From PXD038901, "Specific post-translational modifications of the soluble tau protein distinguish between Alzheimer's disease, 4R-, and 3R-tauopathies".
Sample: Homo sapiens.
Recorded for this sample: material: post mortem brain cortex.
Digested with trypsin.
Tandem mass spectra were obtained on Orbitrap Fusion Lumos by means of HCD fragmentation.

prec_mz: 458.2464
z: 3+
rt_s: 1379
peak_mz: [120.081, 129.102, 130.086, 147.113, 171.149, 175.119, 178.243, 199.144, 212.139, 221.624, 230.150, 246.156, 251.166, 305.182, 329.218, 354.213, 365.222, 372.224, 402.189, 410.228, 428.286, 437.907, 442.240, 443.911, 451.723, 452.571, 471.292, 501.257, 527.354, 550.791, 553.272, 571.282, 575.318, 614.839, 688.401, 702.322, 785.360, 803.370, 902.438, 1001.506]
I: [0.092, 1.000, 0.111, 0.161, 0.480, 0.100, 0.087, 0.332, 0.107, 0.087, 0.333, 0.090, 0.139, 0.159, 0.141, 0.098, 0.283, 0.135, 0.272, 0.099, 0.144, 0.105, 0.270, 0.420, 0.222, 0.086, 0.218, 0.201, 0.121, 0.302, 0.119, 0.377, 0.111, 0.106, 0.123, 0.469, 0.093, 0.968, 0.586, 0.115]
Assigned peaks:
147.11,y1 +K
305.18,y3 +SA
442.24,y4 +H
221.62,y4(2+)
571.28,y5 +E
702.32,y6 +M
803.37,y7 +T
402.19,y7(2+)
902.44,y8 +V
451.72,y8(2+)
1001.51,y9 +V
501.26,y9(2+)
550.79,y10(2+) +V
614.84,y11(2+) +K
410.23,y11(3+)
372.22,b3 +(+43.01)-TKV
471.29,b4 +V
129.10,y1-H2O
130.09,y1-NH3
553.27,y5-H2O
785.36,y7-H2O
354.21,b3-H2O
452.57,precursor-NH3(3+)
171.15,internal VV-CO
199.14,internal VV
Possible identities: {"(+43.01)-TKVVVTMEHSAK": "85%", "other": "15%"}
Calculated monoisotopic mass: 1371.7180 Da
Mass error: -0.5 ppm
Explained intensity: 75%
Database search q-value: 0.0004